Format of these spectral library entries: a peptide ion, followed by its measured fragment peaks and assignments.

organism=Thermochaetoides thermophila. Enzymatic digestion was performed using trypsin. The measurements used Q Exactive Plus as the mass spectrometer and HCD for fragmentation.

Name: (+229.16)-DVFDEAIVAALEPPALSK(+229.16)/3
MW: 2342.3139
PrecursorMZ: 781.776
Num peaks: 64
110.07 4
120.08 6 immonium F
136.08 3
159.09 3
169.10 5 PA internal
171.11 3 VA internal
173.47 9
230.17 11 tag ion
242.15 4 VAA internal
243.13 3 LE internal
248.18 4
311.16 3
313.16 9
341.16 9
372.74 10 y5²⁺
376.27 16 y1
418.20 5
421.27 46 y6²⁺
453.72 22
455.24 7
463.31 16 y2
465.23 5
510.26 28
523.34 5
556.41 3
559.80 26
576.39 12 y3
583.34 3
595.32 8
599.02 4
626.44 4
639.87 5
647.43 10 y4
669.74 4
670.41 7
687.41 3
696.41 3
706.36 9 b4
725.51 5
728.39 7
732.42 3
744.48 25 y5
772.47 4
777.45 3
783.50 6
829.00 5
835.40 16 b5
840.53 4
841.53 100 y6
852.45 4
906.44 72 b6
919.06 3
939.01 3
939.27 4
950.49 7
952.56 6 y7-H2O
970.58 12 y7
1006.57 3
1019.52 51 b7
1083.66 4 y8
1118.59 14 b8
1154.70 3 y9
1189.63 8 b9
1260.67 10 b10
Reliability: near certain, 99%